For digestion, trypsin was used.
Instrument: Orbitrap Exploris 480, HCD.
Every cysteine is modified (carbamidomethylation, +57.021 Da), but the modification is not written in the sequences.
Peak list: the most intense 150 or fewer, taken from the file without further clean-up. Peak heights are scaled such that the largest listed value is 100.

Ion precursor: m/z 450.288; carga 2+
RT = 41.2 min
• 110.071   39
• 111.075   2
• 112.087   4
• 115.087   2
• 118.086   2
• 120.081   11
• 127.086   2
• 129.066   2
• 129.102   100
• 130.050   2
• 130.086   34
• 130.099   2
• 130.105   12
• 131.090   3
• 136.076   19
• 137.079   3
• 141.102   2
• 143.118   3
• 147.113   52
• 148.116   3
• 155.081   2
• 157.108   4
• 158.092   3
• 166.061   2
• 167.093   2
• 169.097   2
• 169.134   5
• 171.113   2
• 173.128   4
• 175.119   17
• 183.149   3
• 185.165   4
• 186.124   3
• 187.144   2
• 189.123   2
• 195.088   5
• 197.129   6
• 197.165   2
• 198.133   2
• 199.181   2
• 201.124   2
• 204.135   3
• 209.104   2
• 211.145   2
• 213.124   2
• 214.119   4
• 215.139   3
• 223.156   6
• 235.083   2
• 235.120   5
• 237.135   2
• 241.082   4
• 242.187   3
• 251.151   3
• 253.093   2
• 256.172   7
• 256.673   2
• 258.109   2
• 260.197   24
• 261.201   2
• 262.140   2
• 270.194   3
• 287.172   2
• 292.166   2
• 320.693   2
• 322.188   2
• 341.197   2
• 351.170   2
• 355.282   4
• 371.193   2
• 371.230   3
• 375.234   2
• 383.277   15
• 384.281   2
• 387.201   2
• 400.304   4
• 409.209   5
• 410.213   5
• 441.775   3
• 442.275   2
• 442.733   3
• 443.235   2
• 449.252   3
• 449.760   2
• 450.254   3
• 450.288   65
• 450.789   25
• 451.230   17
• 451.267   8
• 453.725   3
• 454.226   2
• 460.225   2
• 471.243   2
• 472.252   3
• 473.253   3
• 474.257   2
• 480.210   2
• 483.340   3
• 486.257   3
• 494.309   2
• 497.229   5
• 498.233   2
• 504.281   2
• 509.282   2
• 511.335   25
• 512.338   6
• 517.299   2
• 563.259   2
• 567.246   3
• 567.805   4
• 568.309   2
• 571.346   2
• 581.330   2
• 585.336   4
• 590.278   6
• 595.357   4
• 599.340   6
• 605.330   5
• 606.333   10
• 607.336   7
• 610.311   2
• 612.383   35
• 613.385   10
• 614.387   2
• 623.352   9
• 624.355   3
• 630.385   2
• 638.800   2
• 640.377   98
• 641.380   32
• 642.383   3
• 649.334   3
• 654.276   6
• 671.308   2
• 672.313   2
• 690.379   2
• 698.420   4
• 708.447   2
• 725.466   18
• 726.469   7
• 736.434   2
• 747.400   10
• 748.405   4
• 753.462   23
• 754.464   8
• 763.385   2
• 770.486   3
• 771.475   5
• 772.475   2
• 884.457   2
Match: RIIQELK, probability 90%
Elemental formula: C40H74N12O11; Calculated monoisotopic mass: 898.5600 Da; Intensity explained: 60%; Stretches of unproven order: R1-I2
Ion assignments:
m/z 112.09: Imm-R-17
m/z 129.10: y1-18
m/z 130.09: y1-17
m/z 131.09: y1-17 M+1
m/z 147.11: y1
m/z 148.12: y1 M+1
m/z 242.19: y2-18
m/z 256.17: b4^2
m/z 256.67: b4^2 M+1
m/z 258.11: int QE
m/z 260.20: y2
m/z 261.20: y2 M+1
m/z 270.19: b2
m/z 320.69: b5^2
m/z 355.28: a3
m/z 371.19: int IQE
m/z 371.23: y3-18
m/z 383.28: b3
m/z 384.28: b3 M+1
m/z 441.78: parent-17^2
m/z 442.28: parent-17^2 M+1
m/z 450.29: parent^2
m/z 450.79: parent^2 M+1
m/z 483.34: a4
m/z 494.31: b4-17
m/z 511.34: b4
m/z 512.34: b4 M+1
m/z 517.30: y4
m/z 612.38: a5
m/z 613.39: a5 M+1
m/z 614.39: a5 M+2
m/z 623.35: b5-17
m/z 624.36: b5-17 M+1
m/z 630.39: y5
m/z 640.38: b5
m/z 641.38: b5 M+1
m/z 642.38: b5 M+2
m/z 725.47: a6
m/z 726.47: a6 M+1
m/z 736.43: b6-17
m/z 753.46: b6
m/z 754.46: b6 M+1